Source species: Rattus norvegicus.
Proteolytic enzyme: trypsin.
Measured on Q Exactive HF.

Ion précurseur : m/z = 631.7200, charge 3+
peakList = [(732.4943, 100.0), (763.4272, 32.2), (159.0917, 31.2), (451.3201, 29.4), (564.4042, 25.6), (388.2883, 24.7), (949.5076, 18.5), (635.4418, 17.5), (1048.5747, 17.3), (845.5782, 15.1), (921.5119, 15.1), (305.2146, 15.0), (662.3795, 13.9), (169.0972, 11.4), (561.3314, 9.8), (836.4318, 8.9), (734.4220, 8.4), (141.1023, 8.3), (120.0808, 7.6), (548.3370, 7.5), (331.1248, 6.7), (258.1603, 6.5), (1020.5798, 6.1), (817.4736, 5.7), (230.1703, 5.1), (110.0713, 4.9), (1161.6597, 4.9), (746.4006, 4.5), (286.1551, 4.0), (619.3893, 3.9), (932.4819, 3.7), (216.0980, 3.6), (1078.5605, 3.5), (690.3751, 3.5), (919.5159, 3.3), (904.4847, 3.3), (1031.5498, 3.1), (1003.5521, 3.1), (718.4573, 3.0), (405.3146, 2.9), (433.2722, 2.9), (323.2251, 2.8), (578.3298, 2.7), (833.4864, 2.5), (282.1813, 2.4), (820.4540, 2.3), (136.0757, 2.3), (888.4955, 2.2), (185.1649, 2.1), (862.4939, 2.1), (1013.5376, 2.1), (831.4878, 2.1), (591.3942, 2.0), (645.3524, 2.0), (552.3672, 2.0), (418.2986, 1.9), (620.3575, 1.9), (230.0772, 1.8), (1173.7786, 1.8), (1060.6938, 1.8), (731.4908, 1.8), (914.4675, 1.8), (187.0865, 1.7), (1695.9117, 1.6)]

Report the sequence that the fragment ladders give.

Precursor: m/z 631.7200; charge: 3+; neutral mass: 1892.138 Da.

y ladder, read from the C-terminal end, beginning with water plus a proton (19.018):
y1 451.3201: +432.3023 = K(+304.21)
y2 564.4042: +113.0841 = L/I
y3 635.4418: +71.0376 = A
y4 732.4943: +97.0525 = P
y5 845.5782: +113.0839 = L/I
MH+ exceeds the last y ion by 1047.57, corresponding to an unresolved gap

b ladder from the N-terminus, baseline proton = 1.007:
b2 216.0980: +215.0907 = a gap, perhaps N + T, or Q + S
b3 331.1248: +115.0268 = D
b4 763.4272: +432.3024 = K(+304.21)
b5 949.5076: +186.0804 = W
b6 1048.5747: +99.0671 = V
b7 1161.6597: +113.0850 = L/I

From these steps alone: [gap 215.0907]DK[+304.2071]WVLPALK[+304.2071]. Read L as L or I.

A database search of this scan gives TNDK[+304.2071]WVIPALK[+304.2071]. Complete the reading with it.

- TN: calculated 215.091, observed 215.0907
The peptide's calculated mass is 1892.138 Da.

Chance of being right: 0.99
Explained peaks:
mz,ion
451.32,y1
564.40,y2
635.44,y3
732.49,y4
845.58,y5
216.10,b2
331.12,b3
763.43,b4
949.51,b5
1048.57,b6
1161.66,b7
746.40,b4-NH3
932.48,b5-NH3
1031.55,b6-NH3
921.51,a5
1020.58,a6
141.10,internal PA-CO
169.10,internal PA
230.08,internal ND
258.16,internal WV-CO
282.18,internal IPA
286.16,internal WV
548.34,internal DK[+304.2071]
591.39,internal K[+304.2071]W-CO
619.39,internal K[+304.2071]W
662.38,internal NDK[+304.2071]
718.46,internal K[+304.2071]WV
833.49,internal DK[+304.2071]WV
159.09,W immonium
305.21,cleaved tag